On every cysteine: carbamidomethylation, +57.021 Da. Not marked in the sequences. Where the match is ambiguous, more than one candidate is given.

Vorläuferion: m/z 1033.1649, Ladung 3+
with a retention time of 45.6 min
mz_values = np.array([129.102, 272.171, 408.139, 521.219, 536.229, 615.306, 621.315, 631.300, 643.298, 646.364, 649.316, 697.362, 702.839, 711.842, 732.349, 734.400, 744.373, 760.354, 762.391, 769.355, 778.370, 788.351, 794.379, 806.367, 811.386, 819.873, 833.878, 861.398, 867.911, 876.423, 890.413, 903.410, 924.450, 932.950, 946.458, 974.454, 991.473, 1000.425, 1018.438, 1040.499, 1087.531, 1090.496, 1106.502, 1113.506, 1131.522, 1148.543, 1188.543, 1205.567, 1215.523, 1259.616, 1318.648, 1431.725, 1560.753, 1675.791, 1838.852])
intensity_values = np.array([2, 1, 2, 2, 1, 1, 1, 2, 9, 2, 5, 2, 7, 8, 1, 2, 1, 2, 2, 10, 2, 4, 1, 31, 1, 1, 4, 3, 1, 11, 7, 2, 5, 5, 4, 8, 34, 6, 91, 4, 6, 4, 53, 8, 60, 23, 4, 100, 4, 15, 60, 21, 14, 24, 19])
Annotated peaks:
ion	m/z
y10	1205.57
b8	1018.44
b9	1131.52
y11	1318.65
y9	1106.50
y8	991.47
b6	806.37
y14	1675.79
y12	1431.73
y15	1838.85
b10	1259.62
b12++	769.36
b5	643.30
b9-H2O	1113.51
y8-NH3	974.45
b11++	711.84
b14++	890.41
b11-H2O++	702.84
b8-H2O	1000.43
b6-H2O	788.35
y10-NH3	1188.54
b13++	833.88
int YDEL	521.22
y5	646.36
a6	778.37
int YDE	408.14
b12-H2O++	760.35
b7	903.41
int PDIKYD	732.35
int KYDE	536.23
a5	615.31
Assignment: EVREEYPDIKYDELIVDNACMQLVR (almost certain)
Elemental formula: C134H213N35O45S2
Theoretical neutral mass: 3096.4896 Da
Explained intensity: 85%
Backbone bonds with an ion: 14 of 24
Observed mass: 3096.473 Da
Order not fixed by the main ion series: E1-E5, N18-C20, M21-R25

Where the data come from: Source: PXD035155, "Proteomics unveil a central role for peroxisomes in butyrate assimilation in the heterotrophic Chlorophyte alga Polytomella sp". This one is from Polytomella sp. SAG 198.80. Sample conditions: strain: SAG 198.80; material: cells; medium: HAP medium with acetate (1 gC/L); time: exponential growth phase. Digestion of the proteins employed trypsin. MS/MS acquired on Q Exactive HF.